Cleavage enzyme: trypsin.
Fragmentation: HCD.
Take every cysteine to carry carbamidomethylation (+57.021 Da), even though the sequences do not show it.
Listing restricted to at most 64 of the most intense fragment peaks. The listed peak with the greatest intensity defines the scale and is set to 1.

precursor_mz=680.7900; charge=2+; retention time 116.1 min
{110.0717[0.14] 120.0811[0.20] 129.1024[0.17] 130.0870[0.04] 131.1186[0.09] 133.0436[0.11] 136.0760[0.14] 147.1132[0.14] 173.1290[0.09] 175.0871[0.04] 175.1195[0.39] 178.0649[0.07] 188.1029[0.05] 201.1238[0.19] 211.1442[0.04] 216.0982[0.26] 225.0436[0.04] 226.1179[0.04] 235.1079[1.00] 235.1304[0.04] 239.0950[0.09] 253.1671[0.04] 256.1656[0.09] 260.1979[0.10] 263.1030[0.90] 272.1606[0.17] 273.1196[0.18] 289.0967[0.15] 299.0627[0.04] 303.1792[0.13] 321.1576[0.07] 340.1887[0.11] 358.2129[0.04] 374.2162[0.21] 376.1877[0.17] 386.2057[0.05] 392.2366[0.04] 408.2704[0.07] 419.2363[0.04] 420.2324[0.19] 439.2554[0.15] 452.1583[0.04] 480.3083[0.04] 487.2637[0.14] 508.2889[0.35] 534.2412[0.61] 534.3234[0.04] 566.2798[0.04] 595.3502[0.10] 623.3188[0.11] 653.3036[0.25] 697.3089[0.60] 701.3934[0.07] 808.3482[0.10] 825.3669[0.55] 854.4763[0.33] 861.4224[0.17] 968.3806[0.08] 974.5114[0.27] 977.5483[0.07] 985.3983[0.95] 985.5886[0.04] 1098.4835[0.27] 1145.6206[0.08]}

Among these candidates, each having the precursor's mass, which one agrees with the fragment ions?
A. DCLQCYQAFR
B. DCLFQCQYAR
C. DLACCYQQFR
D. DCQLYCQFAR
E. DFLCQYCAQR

Choice E (DFLCQYCAQR). Count the b and y ions that match: 1 for A, 3 for B, 1 for C, 1 for D and 10 for E.

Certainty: fairly confident, 90%
Matched peaks:
  175.1195 y1
  303.1792 y2
  374.2162 y3
  534.2412 y4
  697.3089 y5
  825.3669 y6
  985.3983 y7
  1098.4835 y8
  263.1030 b2
  376.1877 b3
  808.3482 y6-NH3
  968.3806 y7-NH3
  235.1079 a2
  289.0967 int CQ
  452.1583 int CQY
  120.0811 imm. F
  133.0436 imm. C(cam)
  136.0760 imm. Y